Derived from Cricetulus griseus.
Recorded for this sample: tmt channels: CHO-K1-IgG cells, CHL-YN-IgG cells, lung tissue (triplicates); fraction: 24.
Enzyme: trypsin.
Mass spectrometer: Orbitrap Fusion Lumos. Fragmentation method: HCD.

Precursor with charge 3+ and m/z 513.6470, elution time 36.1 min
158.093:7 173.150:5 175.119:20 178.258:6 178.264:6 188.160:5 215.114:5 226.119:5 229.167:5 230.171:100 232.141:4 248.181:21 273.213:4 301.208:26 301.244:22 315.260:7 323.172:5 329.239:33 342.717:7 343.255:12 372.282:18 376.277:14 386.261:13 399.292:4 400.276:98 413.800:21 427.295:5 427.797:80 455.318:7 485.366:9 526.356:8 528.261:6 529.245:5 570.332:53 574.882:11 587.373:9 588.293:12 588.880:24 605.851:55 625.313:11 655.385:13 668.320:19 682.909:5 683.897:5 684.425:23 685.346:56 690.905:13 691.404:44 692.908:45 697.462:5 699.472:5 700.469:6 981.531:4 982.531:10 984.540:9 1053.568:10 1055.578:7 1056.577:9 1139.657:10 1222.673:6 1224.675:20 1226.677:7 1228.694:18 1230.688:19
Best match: [+229.1629]-VAPK[+229.1629]PPQMGR (prob. 0.99)
PTMs: a TMT 6/10/11-plex tag on the N-terminus and a TMT 6/10/11-plex tag on K4
Calculated mass: 1537.9168 Da
Mass error: +1.5 ppm
Intensity explained: 57%
Bond coverage: 7 of 9
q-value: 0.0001
Neutral mass: 1537.919 Da
Order not shown by the fragments: P3-K4, P6-Q7
Annotated peaks: y1 = 175.12, y2 = 232.14, y5 = 588.29, y6 = 685.35, y8 = 1139.66, y8^2 = 570.33, y9^2 = 605.85, b1 = 329.24, b2 = 400.28, b4^2 = 427.80, b7^2 = 588.88, b9^2 = 682.91, y1-NH3 = 158.09, y2-NH3 = 215.11, y6-NH3 = 668.32, a1 = 301.24, a2 = 372.28, internal PQ = 226.12, internal PPQ = 323.17, internal PK[+229.1629] = 455.32, internal APK[+229.1629] = 526.36, tag ion = 230.17